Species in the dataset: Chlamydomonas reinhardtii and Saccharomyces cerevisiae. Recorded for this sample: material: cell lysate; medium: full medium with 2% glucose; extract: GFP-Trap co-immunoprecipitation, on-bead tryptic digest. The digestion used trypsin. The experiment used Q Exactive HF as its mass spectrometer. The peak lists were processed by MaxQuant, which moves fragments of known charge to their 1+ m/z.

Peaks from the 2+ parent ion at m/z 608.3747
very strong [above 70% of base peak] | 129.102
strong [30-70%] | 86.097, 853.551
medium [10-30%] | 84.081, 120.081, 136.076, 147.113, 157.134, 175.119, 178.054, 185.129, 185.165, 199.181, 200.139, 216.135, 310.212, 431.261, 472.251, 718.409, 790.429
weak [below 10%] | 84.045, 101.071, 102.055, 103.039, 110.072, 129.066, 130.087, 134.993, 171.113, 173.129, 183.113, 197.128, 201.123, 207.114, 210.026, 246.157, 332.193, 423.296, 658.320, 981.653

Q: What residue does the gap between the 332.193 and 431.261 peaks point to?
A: Measured gap 99.068 versus residue mass 99.068: a match to valine (V).

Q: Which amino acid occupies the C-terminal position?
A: Lysine, K.

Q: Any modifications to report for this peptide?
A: No modifications to list.

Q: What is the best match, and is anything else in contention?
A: FSKPVLIVGQK
P(correct): 98%
Lower-ranked matches: -

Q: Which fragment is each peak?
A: 84.045 (immonium Q-NH3), 84.081 (immonium K-NH3), 86.097 (immonium L/I), 101.071 (immonium Q), 120.081 (immonium F), 129.102 (y1-H2O), 130.087 (y1-NH3), 147.113 (y1), 207.114 (a2), 310.212 (internal-PVL), 332.193 (y3), 423.296 (internal-PVLI), 431.261 (y4), 853.551 (y8), 981.653 (y9)

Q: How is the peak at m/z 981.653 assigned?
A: The peak at m/z 981.653 belongs to y9, i.e. the last 9 residues (KPVLIVGQK), charge 1+.

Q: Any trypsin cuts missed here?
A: No.

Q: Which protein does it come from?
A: Exosome complex exonuclease DIS3 (DIS3, Q08162, Saccharomyces cerevisiae), residues 295 to 305.